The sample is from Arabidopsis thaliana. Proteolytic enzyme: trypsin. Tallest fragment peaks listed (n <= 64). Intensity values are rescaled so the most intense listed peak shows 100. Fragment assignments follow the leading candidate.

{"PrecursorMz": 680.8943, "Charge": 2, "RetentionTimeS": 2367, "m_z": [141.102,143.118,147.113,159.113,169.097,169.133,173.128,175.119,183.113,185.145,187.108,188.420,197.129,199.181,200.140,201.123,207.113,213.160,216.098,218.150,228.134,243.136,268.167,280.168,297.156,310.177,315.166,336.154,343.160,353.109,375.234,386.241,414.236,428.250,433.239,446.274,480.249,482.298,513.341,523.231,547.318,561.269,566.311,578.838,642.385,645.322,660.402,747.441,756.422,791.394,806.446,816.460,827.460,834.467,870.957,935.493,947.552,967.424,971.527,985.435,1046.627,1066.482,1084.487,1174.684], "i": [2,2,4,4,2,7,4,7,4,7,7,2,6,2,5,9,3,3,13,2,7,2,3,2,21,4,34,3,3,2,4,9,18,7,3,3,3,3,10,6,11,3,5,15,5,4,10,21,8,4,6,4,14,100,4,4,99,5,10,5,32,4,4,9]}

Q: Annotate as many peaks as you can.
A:
175.119: y(1) +R
375.234: y(3) +SL
446.274: y(4) +A
547.318: y(5) +T
660.402: y(6) +L
747.441: y(7) +S
834.467: y(8) +S
947.552: y(9) +I
1046.627: y(10) +V
1174.684: y(11) +Q
187.108: b(2) +VS
315.166: b(3) +Q
414.236: b(4) +V
642.385: y(6)-H2O
816.460: y(8)-H2O
578.838: y(11)-H2O^2+
169.097: b(2)-H2O
297.156: b(3)-H2O
159.113: a(2)
386.241: a(4)
173.128: int. IS-CO
183.113: int. IS-H2O
200.140: int. QV-CO
201.123: int. IS
213.160: int. VI
216.098: int. SQ
228.134: int. QV
428.250: int. SQVI

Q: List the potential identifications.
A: VSQVISSLTASLR (prob. 0.99)

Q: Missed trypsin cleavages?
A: Missed cleavages: none.

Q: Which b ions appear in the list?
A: b2, b3 and b4.